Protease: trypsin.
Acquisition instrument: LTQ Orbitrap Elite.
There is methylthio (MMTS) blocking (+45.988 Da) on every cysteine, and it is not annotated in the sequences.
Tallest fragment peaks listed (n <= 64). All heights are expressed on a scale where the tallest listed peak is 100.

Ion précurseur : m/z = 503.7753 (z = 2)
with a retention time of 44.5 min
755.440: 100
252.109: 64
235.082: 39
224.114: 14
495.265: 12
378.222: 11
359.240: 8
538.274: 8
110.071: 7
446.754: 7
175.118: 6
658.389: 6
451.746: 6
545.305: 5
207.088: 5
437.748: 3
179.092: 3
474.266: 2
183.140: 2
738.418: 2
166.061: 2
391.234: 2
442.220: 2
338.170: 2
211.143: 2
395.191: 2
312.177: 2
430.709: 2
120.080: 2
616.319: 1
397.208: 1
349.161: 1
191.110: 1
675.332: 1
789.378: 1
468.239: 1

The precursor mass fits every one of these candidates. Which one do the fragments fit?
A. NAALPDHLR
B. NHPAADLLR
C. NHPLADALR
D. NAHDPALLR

C, that is, NHPLADALR. The b and y ions that match come to 2 for A, 7 for B, 10 for C and 2 for D.

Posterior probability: 99%
Identified fragments:
- imm. H, 110.071
- y1, 175.118
- int(PL), 211.143
- a2, 224.114
- b2-NH3, 235.082
- b2, 252.109
- b3, 349.161
- y3, 359.240
- y7++, 378.222
- int(PLAD), 397.208
- y8-H2O++, 437.748
- y8++, 446.754
- y4, 474.266
- parent-NH3++, 495.265
- y5, 545.305
- y6, 658.389
- y7-NH3, 738.418
- y7, 755.440